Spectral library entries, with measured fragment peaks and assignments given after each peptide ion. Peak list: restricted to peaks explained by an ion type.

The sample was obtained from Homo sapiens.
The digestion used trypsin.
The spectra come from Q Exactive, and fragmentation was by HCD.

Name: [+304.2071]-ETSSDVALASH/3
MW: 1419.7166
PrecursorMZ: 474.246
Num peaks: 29
102.055 118 imm E
110.072 999 imm H
143.118 52 int VA-CO
156.077 849 y1
157.134 108 int AL-CO
171.113 44 int VA
185.129 121 int AL
187.108 94 int DV-CO
203.066 64 int SD
215.103 44 int DV
225.098 249 y2-H2O
243.109 434 y2
286.140 45 int DVA
296.136 69 y3-H2O
305.214 326 intact tag
314.146 227 y3
406.262 102 a1
427.230 142 y4
434.257 398 b1
498.268 195 y5
517.295 147 b2-H2O
535.305 209 b2
597.336 66 y6
604.327 138 b3-H2O
622.337 104 b3
691.358 67 b4-H2O
709.367 52 b4
806.381 38 b5-H2O
824.396 424 b5
Match confidence: secure

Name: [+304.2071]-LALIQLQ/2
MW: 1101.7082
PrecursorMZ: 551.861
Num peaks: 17
101.071 170 imm Q
147.076 554 y1
242.149 61 y2-H2O
243.133 47 y2-NH3
260.160 186 y2
305.213 90 intact tag
370.207 34 y3-H2O
390.303 92 a1
418.297 308 b1
461.338 27 a2
489.334 781 b2
574.423 114 a3
602.418 999 b3
687.504 38 a4
715.502 307 b4
815.567 15 a5
843.560 98 b5
Match confidence: probable